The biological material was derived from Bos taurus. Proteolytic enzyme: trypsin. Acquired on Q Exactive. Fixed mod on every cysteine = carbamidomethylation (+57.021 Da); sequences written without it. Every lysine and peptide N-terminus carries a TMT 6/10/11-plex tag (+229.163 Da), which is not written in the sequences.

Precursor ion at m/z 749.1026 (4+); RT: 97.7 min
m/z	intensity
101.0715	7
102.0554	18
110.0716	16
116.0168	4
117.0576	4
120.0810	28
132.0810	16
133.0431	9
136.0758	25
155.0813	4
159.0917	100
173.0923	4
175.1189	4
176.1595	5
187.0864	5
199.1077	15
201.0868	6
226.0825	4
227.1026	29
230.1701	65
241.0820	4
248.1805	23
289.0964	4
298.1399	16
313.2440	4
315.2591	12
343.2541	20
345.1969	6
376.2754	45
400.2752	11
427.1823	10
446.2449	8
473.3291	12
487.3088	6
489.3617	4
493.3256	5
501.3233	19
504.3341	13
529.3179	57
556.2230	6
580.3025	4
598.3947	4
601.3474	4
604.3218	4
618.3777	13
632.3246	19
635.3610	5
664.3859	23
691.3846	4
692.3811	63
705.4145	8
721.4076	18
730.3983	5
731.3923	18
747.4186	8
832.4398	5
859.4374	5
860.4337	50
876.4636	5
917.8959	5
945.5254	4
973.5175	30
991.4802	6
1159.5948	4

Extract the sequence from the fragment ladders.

The precursor m/z of 749.1026 at charge 4+ translates to a neutral mass of 2992.381 Da.

y fragments, read from the C-terminus, starting with one water and one proton (19.018):
y1 376.2754: +357.2576 = K(+229.16)
y2 504.3341: +128.0587 = Q
y3 618.3777: +114.0436 = N
y4 747.4186: +129.0409 = E
y5 876.4636: +129.0450 = E
y6 991.4802: +115.0166 = D
From the last y ion to the intact peptide (MH+): 2001.91 = a gap of unknown composition

b ions, from the N-terminus, starting at a proton (1.007):
b1 345.1969: +344.1896 = D with the terminal +229.16
b2 446.2449: +101.0480 = T
b3 632.3246: +186.0797 = W
b4 731.3923: +99.0677 = V
b5 860.4337: +129.0414 = E
b6 973.5175: +113.0838 = L/I
b7 1159.5948: +186.0773 = W

Between the cleavages of b 1159.5948 and y 991.4802, by the precursor mass: 843.32 = a gap of unknown composition

These steps get as far as DTWVELW{843.32}DEENQK, leaving the gaps open. Each L may be isoleucine.

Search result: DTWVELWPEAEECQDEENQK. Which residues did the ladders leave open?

843.32 Da is PEAEEC[Carbamidomethyl]Q, whose residues add up to 843.307.
Whole peptide: calculated 2992.380 Da, measured 2992.381.

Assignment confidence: 99%
Matched peaks: y1 = 376.2754; y2 = 504.3341; y3 = 618.3777; y4 = 747.4186; y5 = 876.4636; y6 = 991.4802; y13 2+ = 917.8959; b1 = 345.1969; b2 = 446.2449; b3 = 632.3246; b4 = 731.3923; b5 = 860.4337; b6 = 973.5175; b7 = 1159.5948; y2-NH3 = 487.3088; y3-NH3 = 601.3474; y4-NH3 = 730.3983; y5-NH3 = 859.4374; a5 = 832.4398; a6 = 945.5254; int(PEA) = 298.1399; int(PEAE) = 427.1823; int(PEAEE) = 556.2230; imm(Q) = 101.0715; imm(E) = 102.0554; imm(C(cam)) = 133.0431; imm(W) = 159.0917; whole tag = 230.1701